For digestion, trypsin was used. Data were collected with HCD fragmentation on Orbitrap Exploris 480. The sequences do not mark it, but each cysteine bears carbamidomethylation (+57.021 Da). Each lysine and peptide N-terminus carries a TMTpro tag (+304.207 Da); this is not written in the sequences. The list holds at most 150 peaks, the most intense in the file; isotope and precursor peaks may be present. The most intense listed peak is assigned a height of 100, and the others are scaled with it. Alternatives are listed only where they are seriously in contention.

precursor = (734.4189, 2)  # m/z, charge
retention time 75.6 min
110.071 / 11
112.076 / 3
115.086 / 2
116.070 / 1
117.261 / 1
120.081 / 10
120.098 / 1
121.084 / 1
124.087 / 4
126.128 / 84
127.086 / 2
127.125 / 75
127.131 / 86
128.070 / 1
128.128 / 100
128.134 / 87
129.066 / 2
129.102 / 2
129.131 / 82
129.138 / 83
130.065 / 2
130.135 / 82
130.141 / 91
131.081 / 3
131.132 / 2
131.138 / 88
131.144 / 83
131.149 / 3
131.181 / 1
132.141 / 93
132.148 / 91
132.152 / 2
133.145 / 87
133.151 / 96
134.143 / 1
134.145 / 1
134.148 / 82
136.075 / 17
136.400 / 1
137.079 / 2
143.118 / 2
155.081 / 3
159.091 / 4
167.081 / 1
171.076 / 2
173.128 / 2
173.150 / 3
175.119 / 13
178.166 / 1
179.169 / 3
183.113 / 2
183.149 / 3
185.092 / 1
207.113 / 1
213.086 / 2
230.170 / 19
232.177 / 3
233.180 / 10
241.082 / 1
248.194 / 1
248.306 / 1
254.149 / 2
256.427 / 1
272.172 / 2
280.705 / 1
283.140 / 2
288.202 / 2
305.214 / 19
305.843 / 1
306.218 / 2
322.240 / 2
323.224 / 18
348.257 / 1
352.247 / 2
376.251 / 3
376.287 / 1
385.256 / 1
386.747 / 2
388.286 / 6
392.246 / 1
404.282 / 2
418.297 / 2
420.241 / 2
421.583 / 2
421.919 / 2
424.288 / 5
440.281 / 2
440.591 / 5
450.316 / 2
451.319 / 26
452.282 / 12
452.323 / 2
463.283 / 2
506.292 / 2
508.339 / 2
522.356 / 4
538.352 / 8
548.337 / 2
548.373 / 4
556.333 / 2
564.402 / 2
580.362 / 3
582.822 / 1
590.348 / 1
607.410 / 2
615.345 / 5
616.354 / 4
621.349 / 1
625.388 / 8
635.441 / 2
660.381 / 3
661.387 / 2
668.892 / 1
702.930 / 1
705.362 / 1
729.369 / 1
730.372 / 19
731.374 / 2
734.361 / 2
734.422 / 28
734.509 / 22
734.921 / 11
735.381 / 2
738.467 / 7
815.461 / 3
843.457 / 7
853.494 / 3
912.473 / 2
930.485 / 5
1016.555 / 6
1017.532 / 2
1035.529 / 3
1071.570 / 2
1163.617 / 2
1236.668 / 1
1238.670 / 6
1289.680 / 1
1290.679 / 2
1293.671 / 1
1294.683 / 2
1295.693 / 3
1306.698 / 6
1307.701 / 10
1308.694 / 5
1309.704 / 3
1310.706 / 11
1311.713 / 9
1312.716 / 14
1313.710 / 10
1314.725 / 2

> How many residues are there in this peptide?
Residue count: 7.

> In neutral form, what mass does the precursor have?
In daltons, 1466.823, from (m/z − 1.00728) × 2.

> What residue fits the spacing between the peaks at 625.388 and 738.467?
Peak-to-peak difference 113.079; matches leucine or isoleucine (L/I), residue mass 113.084.

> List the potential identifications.
FYDLSSK, near certain, 99%

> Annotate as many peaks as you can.
imm(F) at 120.081; imm(F) iso1 at 121.084; tag reporter at 126.128; tag reporter at 127.125; tag reporter at 127.131; tag reporter at 128.128; tag reporter at 128.134; tag reporter at 129.131; tag reporter at 129.138; tag reporter at 130.135; tag reporter at 130.141; tag reporter at 131.132; tag reporter at 131.138; tag reporter at 131.144; tag reporter at 131.149; tag reporter at 132.141; tag reporter at 132.148; tag reporter at 132.152; tag reporter at 133.145; tag reporter at 133.151; tag reporter at 134.143; tag reporter at 134.145; tag reporter at 134.148; imm(Y) at 136.075; imm(Y) iso1 at 137.079; cleaved tag at 305.214; cleaved tag iso1 at 306.218; a_1 at 424.288; y_1 at 451.319; b_1 at 452.282; y_1 iso1 at 452.323; y_2 at 538.352; b_2 at 615.345; b_2 iso1 at 616.354; y_3 at 625.388; b_3 at 730.372; b_3 iso1 at 731.374; precursor(2+) at 734.422; precursor(2+) iso1 at 734.921; y_4 at 738.467; a_4 at 815.461; b_4 at 843.457; y_5 at 853.494; b_5-H2O at 912.473; b_5 at 930.485; y_6 at 1016.555